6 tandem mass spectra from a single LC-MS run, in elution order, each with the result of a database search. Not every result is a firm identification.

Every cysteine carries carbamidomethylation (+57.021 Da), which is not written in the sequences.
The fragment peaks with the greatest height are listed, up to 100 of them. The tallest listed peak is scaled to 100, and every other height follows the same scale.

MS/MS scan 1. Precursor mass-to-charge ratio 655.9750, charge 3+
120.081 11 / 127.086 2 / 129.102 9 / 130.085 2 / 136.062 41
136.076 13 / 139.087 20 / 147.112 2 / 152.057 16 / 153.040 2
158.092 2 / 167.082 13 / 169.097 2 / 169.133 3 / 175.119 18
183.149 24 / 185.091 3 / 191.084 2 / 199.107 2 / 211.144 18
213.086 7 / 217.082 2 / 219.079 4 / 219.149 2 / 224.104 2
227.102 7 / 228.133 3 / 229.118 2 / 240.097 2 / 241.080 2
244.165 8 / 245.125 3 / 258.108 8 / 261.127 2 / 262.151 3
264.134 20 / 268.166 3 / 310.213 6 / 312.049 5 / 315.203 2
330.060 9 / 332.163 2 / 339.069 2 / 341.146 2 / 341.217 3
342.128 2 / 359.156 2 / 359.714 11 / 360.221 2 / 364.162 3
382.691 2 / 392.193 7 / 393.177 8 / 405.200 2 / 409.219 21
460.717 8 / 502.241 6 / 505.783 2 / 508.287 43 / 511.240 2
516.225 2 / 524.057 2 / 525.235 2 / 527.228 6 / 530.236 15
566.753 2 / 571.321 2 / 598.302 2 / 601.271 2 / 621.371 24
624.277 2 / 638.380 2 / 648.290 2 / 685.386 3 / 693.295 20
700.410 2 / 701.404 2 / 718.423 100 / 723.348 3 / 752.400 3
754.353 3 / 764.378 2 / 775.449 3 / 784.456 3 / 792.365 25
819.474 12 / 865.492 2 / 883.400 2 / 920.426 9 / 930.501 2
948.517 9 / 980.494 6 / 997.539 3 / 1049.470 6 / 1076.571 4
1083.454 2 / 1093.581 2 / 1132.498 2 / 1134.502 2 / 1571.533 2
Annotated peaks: y6 (718.423), y4 (508.287), b7-H3PO4 (792.365), int PL-CO (183.149), y5 (621.371), y3 (409.219), b3-H3PO4 (264.134), b6-H3PO4 (693.295), y1 (175.119), int PL (211.144), b5-H3PO4 (530.236), immonium Y (136.076), b2-H3PO4 (167.082), y7 (819.474), immonium F (120.081), y6²⁺ (359.714), b8-H3PO4 (920.426), y8 (948.517), b8-H3PO4²⁺ (460.717), b4-H3PO4 (393.177), int QE (258.108), int PE (227.102), y3-NH3 (392.193), int PEHY (527.228), int PLV (310.213), b9-H3PO4 (1049.470), y9 (1076.571), y2 (262.151), int PEH (364.162), int PPEHYV (723.348), y2-NH3 (245.125), int PEHYVQ (754.353), int VQ (228.133), int TP (199.107), int QET (359.156), y1-NH3 (158.092), y6-NH3 (701.404), y6-H2O (700.410), y8-H2O (930.501), int QE-H2O (240.097), int PPEHY (624.277), int QET-H2O (341.146), b9-H3PO4²⁺ (525.235)
Candidate: S[+79.9663]PPEHYVQETPLVFSR, very high, 99%
PTMs: phosphorylation on S1
Matched intensity: 68%
Source protein: Adenomatous polyposis coli protein (Apc, Q61315)
Stretches of unproven order: S1-V7

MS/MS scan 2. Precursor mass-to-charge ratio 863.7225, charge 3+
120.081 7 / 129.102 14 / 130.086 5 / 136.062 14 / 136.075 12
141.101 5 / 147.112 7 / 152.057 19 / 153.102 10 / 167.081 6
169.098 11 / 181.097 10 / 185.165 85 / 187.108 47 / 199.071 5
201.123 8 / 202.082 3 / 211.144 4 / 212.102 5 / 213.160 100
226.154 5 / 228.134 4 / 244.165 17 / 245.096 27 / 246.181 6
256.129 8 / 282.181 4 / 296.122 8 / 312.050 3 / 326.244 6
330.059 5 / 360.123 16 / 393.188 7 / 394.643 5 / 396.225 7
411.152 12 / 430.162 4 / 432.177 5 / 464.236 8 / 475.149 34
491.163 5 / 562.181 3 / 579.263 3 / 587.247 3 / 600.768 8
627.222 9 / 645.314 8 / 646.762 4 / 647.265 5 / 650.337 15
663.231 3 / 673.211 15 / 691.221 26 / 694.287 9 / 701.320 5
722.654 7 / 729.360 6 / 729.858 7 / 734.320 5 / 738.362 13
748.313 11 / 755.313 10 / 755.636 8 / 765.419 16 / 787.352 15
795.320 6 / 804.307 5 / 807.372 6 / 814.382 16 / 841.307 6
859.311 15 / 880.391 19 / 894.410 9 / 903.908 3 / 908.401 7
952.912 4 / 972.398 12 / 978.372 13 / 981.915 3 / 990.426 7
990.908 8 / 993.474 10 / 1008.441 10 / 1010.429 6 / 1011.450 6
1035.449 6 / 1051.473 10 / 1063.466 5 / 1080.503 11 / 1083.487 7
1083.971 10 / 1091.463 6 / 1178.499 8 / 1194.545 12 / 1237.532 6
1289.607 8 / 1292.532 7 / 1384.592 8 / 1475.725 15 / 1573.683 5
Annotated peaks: b2 (213.160), a2 (185.165), y2 (187.108), int PM[+15.9949]DD (475.149), int PM[+15.9949] (245.096), int PM[+15.9949]DDSE (691.221), y8-H3PO4 (880.391), int PM[+15.9949]D (360.123), y6-H3PO4 (650.337), y14²⁺ (787.352), y14-H3PO4 (1475.725), y14-H3PO4²⁺ (738.362), y8 (978.372), y11-H3PO4 (1194.545), y10-H3PO4 (1080.503), y6 (748.313), y2-H2O (169.098), y9-H3PO4 (993.474), y20³⁺ (755.313), y3-H3PO4 (256.129), int SL (201.123), y10 (1178.499), y4-H3PO4 (393.188), y20-H3PO4²⁺ (1083.487), int PALN (396.225), y11 (1292.532), y18²⁺ (1010.429), y9 (1091.463), b3 (326.244), y14 (1573.683), y4 (491.163), y5 (647.265), y7²⁺ (432.177), y17²⁺ (952.912), int PAL (282.181), int LN (228.134), int LP (211.144), y11²⁺ (646.762), y17-H3PO4²⁺ (903.908), int NS (202.082), int PM[+15.9949]DDS (562.181)
Candidate: LVLPM[+15.9949]DDSEPALNSLDDTRHS[+79.9663]PA, very high, 98%
PTMs: oxidation on M5 and phosphorylation on S21
Matched intensity: 57%
Source protein: Sodium/hydrogen exchanger 6 (Slc9a6, A1L3P4)
Stretches of unproven order: L1-V2, P4-M5, D7-E9, P10-L12, H20-S21, P22-A23

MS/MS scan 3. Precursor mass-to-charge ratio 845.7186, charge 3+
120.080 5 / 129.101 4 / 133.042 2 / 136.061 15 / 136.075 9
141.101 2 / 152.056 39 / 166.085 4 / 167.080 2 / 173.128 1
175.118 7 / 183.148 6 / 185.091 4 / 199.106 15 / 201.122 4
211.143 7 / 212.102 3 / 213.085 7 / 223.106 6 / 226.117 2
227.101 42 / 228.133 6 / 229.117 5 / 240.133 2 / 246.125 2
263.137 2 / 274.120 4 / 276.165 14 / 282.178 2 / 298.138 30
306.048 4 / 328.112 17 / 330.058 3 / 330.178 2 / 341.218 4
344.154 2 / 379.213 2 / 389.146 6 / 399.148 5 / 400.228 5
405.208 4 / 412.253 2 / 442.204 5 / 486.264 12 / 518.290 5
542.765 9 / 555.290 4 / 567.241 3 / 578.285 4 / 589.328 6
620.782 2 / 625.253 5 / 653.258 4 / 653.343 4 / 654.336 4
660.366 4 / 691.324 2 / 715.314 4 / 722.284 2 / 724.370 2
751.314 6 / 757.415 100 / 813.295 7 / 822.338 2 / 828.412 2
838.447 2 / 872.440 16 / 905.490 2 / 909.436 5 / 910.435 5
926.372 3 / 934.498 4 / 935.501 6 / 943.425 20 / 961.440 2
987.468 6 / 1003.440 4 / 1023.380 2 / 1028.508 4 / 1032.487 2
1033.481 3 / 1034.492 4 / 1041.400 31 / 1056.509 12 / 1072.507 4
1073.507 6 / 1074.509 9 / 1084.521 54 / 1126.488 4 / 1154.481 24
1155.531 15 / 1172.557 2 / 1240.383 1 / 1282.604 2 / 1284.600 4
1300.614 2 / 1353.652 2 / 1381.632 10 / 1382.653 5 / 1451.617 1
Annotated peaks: y7 (757.415), y10 (1084.521), int PE (227.101), b8 (1041.400), int PEA (298.138), b9 (1154.481), b8-H3PO4 (943.425), int PDD (328.112), y8 (872.440), int PE-CO (199.106), y2 (276.165), b9-H3PO4 (1056.509), y13 (1381.632), y10²⁺ (542.765), b6 (813.295), int LP (211.143), int PD (213.085), y1 (175.118), int CLD (389.146), int LP-CO (183.148), y9 (987.468), y5 (589.328), b4-H3PO4 (442.204), int LD (229.117), y4 (518.290), int APDD (399.148), y11²⁺ (578.285), b5 (653.258), y12 (1284.600), int LC (274.120), a9 (1126.488), y6 (660.366), int LD-CO (201.122), b6-H3PO4 (715.314), b5-H3PO4 (555.290), int PD-CO (185.091), y3 (405.208), int PDDPAA (567.241), b7 (926.372), y13²⁺ (691.324), immonium C(cam) (133.042), int LC-CO (246.125), b11-H3PO4 (1282.604), b12-H3PO4 (1353.652), y7²⁺ (379.213), int PAA (240.133), b8-H2O (1023.380), b12 (1451.617)
Candidate: SRS[+79.9663]ELCLDLPEAPDDPAALETR, moderate, 65%; alternatively S[+79.9663]RSELCLDLPEAPDDPAALETR, very low, 30%
Source protein: KN motif and ankyrin repeat domain-containing protein 2 (Kank2, Q8BX02)

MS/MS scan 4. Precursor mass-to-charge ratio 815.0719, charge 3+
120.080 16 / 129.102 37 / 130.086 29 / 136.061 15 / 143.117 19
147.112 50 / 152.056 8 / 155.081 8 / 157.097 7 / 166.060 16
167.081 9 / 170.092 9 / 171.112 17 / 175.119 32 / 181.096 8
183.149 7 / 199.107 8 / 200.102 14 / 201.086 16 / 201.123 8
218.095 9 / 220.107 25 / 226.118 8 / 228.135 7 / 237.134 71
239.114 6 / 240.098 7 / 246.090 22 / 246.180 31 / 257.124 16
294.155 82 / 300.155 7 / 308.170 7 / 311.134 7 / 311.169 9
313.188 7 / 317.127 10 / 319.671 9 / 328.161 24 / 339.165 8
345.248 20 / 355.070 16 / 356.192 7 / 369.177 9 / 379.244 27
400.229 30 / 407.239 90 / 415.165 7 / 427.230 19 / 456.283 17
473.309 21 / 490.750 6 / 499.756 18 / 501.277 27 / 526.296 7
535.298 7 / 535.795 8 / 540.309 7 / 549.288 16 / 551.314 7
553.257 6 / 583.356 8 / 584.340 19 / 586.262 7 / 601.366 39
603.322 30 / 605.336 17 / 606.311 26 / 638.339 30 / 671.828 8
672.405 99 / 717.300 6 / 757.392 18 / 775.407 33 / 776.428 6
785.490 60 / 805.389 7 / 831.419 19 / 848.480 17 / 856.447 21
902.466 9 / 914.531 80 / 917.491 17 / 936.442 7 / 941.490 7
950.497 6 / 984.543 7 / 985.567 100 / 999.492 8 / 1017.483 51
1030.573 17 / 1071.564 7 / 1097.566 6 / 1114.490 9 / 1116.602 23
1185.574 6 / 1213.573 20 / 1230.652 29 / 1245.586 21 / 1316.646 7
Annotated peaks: y9 (985.567), y6 (672.405), b4 (407.239), b3 (294.155), y8 (914.531), b2 (237.134), y7 (785.490), y1 (147.112), y5 (601.366), y1-H2O (129.102), b8-H3PO4 (775.407), y2 (246.180), y1-NH3 (130.086), y11 (1230.652), a4 (379.244), int AQQ (328.161), y10 (1116.602), int NM (246.090), y4 (473.309), y3 (345.248), b12 (1213.573), int GL-CO (143.117), y5-NH3 (584.340), int AQQV (427.230), b6 (605.336), y4-NH3 (456.283), int GL (171.112), int AE (201.086), int QQ (257.124), int AQ (200.102), int NMA (317.127), int NM-CO (218.095), b11 (1114.490), int PT (199.107), int PT-H2O (181.096), int QV (228.135), int HGL (308.170), int GV (157.097), int PSGVNM (586.262), int QQV (356.192), int PTT (300.155), int LAQ (313.188)
Candidate: VHGLPTTS[+79.9663]PSGVNMAELAQQVVK, moderate, 70%; alternatively VHGLPTT[+79.9663]SPSGVNMAELAQQVVK, very low, 15%; alternatively VHGLPTTSPS[+79.9663]GVNMAELAQQVVK, very low, 5%
Source protein: Transcription factor EB (Tfeb, Q9R210)

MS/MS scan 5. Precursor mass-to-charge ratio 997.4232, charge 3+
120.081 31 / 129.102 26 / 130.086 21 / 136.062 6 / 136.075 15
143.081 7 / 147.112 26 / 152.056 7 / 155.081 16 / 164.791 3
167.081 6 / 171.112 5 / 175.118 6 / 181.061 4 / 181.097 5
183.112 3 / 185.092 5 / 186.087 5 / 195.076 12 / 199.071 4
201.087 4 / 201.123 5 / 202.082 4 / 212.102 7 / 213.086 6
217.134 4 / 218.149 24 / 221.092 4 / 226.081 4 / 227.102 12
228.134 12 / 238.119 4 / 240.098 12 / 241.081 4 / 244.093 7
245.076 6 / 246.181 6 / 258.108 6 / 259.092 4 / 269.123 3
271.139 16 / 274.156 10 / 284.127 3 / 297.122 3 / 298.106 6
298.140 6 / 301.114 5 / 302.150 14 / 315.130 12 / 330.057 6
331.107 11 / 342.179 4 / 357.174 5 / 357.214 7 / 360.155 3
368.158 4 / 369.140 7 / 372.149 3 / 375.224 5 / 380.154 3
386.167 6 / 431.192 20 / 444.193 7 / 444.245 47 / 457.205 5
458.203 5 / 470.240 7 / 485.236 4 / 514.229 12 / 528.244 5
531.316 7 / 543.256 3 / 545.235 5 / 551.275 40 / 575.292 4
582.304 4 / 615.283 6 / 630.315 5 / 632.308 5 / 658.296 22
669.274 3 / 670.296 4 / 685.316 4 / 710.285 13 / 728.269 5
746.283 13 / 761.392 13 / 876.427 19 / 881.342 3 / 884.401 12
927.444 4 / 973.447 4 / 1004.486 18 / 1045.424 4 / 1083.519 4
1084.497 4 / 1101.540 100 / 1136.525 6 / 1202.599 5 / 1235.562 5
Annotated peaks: y10 (1101.540), y4 (444.245), y10²⁺ (551.275), immonium F (120.081), y1-H2O (129.102), y1 (147.112), y2 (218.149), y1-NH3 (130.086), int PGFE (431.192), y9 (1004.486), int PGF (302.150), b7-H3PO4 (746.283), int PPFQ (470.240), y6-NH3 (615.283), int PEA (298.140), y2-NH3 (201.123), int IEN (357.174), y6 (632.308), y11 (1202.599), y5 (575.292), y10-H2O (1083.519), y10-NH3 (1084.497), b10-H3PO4 (1045.424), int PPF (342.179), int NPG (269.123)
Candidate: MDSS[+79.9663]NTQGIENPGFETTPPFQGMPEAK, low, 40%; alternatively MDS[+79.9663]SNTQGIENPGFETTPPFQGMPEAK, very low, 30%; alternatively MDSSNT[+79.9663]QGIENPGFETTPPFQGMPEAK, very low, 15%; alternatively something else, very low, 15%
Source protein: V-set immunoregulatory receptor (Vsir, A0A171EBK7)

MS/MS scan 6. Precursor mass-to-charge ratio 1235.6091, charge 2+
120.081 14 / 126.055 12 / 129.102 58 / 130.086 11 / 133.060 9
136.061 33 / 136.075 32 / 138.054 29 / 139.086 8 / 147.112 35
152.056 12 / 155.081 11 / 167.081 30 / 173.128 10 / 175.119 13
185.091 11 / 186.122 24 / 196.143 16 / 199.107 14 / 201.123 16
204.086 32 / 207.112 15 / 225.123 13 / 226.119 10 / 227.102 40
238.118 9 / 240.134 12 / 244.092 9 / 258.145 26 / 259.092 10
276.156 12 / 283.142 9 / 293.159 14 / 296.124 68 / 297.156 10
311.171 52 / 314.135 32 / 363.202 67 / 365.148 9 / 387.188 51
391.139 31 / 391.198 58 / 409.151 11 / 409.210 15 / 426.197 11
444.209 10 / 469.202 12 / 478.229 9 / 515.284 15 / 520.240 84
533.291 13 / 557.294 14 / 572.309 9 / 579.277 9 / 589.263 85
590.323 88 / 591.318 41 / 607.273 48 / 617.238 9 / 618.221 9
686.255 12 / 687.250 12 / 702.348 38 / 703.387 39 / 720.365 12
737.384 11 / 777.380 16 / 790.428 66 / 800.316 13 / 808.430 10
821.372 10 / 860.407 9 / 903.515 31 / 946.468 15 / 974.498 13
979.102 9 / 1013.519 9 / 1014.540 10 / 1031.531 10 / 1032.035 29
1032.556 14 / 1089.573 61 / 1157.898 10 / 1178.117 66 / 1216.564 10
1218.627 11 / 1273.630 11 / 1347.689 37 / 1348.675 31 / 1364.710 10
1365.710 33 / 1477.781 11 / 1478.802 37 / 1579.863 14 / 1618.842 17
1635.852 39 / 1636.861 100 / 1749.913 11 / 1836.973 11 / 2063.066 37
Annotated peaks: y5 (590.323), int PES-H2O (296.124), y7 (790.428), y10 (1089.573), y1-H2O (129.102), b3-H3PO4 (311.171), y3-H2O (387.188), y6 (703.387), y15 (1635.852), y12-NH3 (1347.689), y1 (147.112), int PES (314.135), y8 (903.515), b3-H2O (391.139), y2-H2O (258.145), y15-NH3 (1618.842), y4-H2O (515.284), immonium F (120.081), y9 (1032.556), b2-NH3 (225.123), y4 (533.291), y18-NH3²⁺ (974.498), y2 (276.156), y11-H2O (1218.627), y1-NH3 (130.086), b7-H3PO4 (737.384), b3 (409.151), y13 (1477.781), y19²⁺ (1031.531), b11-H2O (1216.564), int GKEE (444.209), y12 (1364.710), y9-H2O (1014.540), y5-H2O (572.309), b5-H2O (617.238), b5-NH3 (618.221)
Candidate: QLS[+79.9663]PESLGTLQFGELSLGKEEK, very high, 99%
PTMs: phosphorylation on S3
Matched intensity: 39%
Source protein: Microtubule-associated protein 1A (Map1a, Q9QYR6)
Stretches of unproven order: Q1-S3, P4-L7, G8-T9, Q11-F12, K19-E20

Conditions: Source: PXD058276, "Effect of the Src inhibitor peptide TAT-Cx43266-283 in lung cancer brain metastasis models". Organism of origin: Mus musculus. Conditions of this sample: extract: phosphopeptides (titanium dioxide enrichment). The digest was prepared with trypsin. Instrument | Q Exactive.